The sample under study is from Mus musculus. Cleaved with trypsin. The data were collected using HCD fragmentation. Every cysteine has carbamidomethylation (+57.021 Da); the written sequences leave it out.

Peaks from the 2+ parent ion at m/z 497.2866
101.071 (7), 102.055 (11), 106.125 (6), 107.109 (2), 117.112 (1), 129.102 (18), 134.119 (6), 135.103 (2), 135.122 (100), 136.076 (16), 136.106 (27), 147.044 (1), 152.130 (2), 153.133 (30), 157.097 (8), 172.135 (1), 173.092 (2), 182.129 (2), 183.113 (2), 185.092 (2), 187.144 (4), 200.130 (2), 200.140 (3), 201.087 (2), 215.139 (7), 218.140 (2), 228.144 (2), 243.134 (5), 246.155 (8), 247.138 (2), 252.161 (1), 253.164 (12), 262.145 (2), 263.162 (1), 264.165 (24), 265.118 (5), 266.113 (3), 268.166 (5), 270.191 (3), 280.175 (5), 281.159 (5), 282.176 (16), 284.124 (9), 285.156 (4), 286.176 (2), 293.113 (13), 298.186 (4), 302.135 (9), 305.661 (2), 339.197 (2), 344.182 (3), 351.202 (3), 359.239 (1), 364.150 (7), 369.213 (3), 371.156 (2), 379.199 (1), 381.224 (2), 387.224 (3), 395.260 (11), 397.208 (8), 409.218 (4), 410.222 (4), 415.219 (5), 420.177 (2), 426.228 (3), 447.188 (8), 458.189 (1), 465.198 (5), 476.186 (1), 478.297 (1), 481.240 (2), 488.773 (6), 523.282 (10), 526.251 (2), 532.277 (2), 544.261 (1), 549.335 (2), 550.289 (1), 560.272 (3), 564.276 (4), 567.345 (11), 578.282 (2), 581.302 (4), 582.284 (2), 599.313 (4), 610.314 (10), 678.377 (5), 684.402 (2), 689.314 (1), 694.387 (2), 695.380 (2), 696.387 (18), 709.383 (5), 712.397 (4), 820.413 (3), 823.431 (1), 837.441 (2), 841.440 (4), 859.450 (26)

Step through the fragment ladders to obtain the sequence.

With a charge of 2+, the precursor at m/z 497.2866 amounts to 992.559 Da as a neutral molecule.

y ladder, starting at 19.018 for water plus a proton, read from the C-terminus:
y1 153.133: +134.115 = K(+6.02)
y2 282.176: +129.043 = E
y3 395.260: +113.084 = L/I
y5 567.345: +172.085 = possibly A + T
y6 696.387: +129.042 = E
y7 859.450: +163.063 = Y
From the final y ion to the full peptide (MH+): 134.12 = K(+6.02)

b ladder from the N-terminus, baseline proton = 1.007:
b(n) 298.186: +297.179 = a gap, left open
b(n) 599.313: +301.127 = a gap, left open
b(n) 712.397: +113.084 = L/I
b(n) 841.440: +129.043 = E
How far from the last b ion to MH+ minus water? 134.12 = K(+6.02)

Combined: K(+6.02)YE[172.085 Da]LEK(+6.02). These steps give only the mass of each gap. Leu and Ile weigh the same, so both are written L.

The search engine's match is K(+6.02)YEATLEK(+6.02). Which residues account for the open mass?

172.085 = AT (calculated 172.085)
The whole peptide comes to 992.558 Da, against 992.559 measured.

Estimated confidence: 99%
Peak assignments:
153.133  y1
282.176  y2
395.260  y3
567.345  y5
696.387  y6
859.450  y7
298.186  b2
599.313  b5
712.397  b6
841.440  b7
135.122  y1-H2O
136.106  y1-NH3
264.165  y2-H2O
478.297  y4-H2O
549.335  y5-H2O
678.377  y6-H2O
280.175  b2-H2O
281.159  b2-NH3
409.218  b3-H2O
481.240  b4-NH3
581.302  b5-H2O
582.284  b5-NH3
694.387  b6-H2O
823.431  b7-H2O
270.191  a2
684.402  a6
488.773  precursor-NH3^2
268.166  int ATL-H2O
284.124  int EAT-H2O
286.176  int ATL
302.135  int EAT
344.182  int TLE
364.150  int YEA
415.219  int EATL
465.198  int YEAT
102.055  E immonium
136.076  Y immonium